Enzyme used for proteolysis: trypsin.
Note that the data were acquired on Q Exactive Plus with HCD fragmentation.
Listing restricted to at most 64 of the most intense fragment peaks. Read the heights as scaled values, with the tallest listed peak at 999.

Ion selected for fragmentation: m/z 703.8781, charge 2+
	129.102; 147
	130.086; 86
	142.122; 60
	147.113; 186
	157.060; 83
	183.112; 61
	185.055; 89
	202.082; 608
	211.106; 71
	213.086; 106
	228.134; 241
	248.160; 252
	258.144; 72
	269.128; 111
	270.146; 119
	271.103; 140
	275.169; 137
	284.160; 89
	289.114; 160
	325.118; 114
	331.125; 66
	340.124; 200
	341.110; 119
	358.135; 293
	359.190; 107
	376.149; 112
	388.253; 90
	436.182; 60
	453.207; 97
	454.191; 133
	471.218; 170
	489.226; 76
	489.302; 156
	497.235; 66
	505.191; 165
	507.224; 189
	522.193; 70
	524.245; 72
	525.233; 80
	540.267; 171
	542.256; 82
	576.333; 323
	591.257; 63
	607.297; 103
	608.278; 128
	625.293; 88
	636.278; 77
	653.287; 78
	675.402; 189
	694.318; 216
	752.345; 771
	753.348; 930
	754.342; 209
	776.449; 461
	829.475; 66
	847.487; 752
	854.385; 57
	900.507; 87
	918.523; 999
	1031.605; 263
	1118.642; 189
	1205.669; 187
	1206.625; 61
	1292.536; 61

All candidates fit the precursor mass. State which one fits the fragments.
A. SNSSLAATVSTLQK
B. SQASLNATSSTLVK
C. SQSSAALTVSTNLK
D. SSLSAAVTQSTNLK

Answer A: SNSSLAATVSTLQK. Matched b and y ion counts: 16 for A, 1 for B, 1 for C and 1 for D.

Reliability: 0.99
Matched peaks: 918.523 (y9), 847.487 (y8), 202.082 (b2), 776.449 (y7), 576.333 (y5), 358.135 (b4-H2O), 1031.605 (y10), 675.402 (y6), 1118.642 (y11), 1205.669 (y12), 147.113 (y1), 471.218 (b5-H2O), 289.114 (b3), 489.302 (y4), 129.102 (y1-H2O), 271.103 (b3-H2O), 275.169 (y2), 376.149 (b4), 359.190 (SSLA internal), 388.253 (y3), 185.055 (b2-NH3), 900.507 (y9-H2O), 130.086 (y1-NH3), 542.256 (b6-H2O), 489.226 (b5), 258.144 (y2-NH3), 829.475 (y8-H2O)